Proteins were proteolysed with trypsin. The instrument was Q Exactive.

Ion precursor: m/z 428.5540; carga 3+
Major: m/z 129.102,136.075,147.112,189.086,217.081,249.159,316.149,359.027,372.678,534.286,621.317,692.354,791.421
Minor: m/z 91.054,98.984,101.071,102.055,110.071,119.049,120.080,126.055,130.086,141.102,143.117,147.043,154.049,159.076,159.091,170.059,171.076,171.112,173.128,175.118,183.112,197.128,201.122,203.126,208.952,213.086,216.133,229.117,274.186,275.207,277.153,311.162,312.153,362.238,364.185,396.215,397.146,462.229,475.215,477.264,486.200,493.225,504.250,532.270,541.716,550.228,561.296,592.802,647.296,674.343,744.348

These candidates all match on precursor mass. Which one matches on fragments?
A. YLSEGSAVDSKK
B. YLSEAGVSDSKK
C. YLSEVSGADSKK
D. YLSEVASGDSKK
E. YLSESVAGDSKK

D, namely YLSEVASGDSKK.

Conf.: 0.99
Matched peaks: 147.11 is y1; 275.21 is y2; 362.24 is y3; 477.26 is y4; 534.29 is y5; 621.32 is y6; 311.16 is y6++; 692.35 is y7; 791.42 is y8; 396.22 is y8++; 504.25 is y10++; 277.15 is b2; 364.19 is b3; 493.23 is b4; 129.10 is y1-H2O; 130.09 is y1-NH3; 674.34 is y7-H2O; 475.22 is b4-H2O; 249.16 is a2; 143.12 is int. VA-CO; 159.08 is int. AS; 171.11 is int. VA; 173.13 is int. LS-CO; 183.11 is int. LS-H2O; 189.09 is int. SE-CO; 201.12 is int. LS; 216.13 is int. SK; 217.08 is int. SE; 229.12 is int. EV; 316.15 is int. SEV; 102.06 is immonium E; 136.08 is immonium Y